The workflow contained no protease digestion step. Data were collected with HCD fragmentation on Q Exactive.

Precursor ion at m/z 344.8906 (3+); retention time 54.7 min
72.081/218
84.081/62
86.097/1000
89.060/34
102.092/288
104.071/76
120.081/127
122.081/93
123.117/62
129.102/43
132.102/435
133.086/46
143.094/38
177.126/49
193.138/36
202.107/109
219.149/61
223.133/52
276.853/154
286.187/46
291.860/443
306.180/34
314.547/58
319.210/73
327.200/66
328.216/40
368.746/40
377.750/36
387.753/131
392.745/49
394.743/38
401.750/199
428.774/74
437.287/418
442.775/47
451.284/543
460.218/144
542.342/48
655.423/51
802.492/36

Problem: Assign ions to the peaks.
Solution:
| m/z | ion |
|---|---|
| 132.102 | y1 +I |
| 542.342 | b4 |
| 655.423 | b5 +L |
| 328.216 | b5++ |
| 802.492 | b6 +F |
| 401.750 | b6++ |
| 451.284 | b7++ +V |
| 319.210 | b5-H2O++ |
| 392.745 | b6-H2O++ |
| 442.775 | b7-NH3++ |
| 72.081 | immonium V |
| 84.081 | immonium K-NH3 |
| 86.097 | immonium L/I |
| 120.081 | immonium F |

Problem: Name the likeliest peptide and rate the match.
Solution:
  REKKLFVI (confidence 99%)